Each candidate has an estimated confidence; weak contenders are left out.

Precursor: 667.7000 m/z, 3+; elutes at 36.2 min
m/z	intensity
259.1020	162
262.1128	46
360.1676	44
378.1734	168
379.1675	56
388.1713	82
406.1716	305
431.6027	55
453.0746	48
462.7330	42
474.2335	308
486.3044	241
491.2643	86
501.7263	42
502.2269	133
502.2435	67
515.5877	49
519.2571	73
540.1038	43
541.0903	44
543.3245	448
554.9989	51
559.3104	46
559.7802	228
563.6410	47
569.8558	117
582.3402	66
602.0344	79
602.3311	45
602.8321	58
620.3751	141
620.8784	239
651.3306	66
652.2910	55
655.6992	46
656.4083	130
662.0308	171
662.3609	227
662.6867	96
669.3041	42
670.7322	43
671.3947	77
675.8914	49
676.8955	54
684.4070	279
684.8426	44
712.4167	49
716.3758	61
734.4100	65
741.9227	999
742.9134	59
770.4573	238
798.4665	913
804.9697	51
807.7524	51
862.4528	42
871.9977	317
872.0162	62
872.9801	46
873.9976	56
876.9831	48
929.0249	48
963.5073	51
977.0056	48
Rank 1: SGNFIDQTRVLNLGPITR
Certainty: 0.99
Modified residues: none; Molecular formula: C87H145N27O27; Monoisotopic mass: 2000.0803 Da; Error: -1.1 ppm; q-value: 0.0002; Protein: Uromodulin (Umod, Q91X17); Taxon: Mus musculus; Order not shown by the fragments: S1-G2, R9-V10, P15-R18
Ion assignments: {"486.3044": "y4", "543.3245": "y5", "656.4083": "y6", "770.4573": "y7", "569.8558": "y10^2", "620.3751": "y11^2", "684.4070": "y12^2", "741.9227": "y13^2", "798.4665": "y14^2", "871.9977": "y15^2", "929.0249": "y16^2", "259.1020": "b3", "406.1716": "b4", "519.2571": "b5", "559.7802": "b10^2", "675.8914": "y12-17^2", "502.2269": "b5-17", "501.7263": "b9-17^2", "491.2643": "a5", "662.0308": "precursor-17^3", "662.3609": "precursor-17^3 isotope"}

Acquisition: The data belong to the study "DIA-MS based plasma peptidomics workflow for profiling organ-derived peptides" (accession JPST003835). In terms of species, the sample is from Mus musculus. Digestion enzyme: none used. Acquisition was done on timsTOF HT.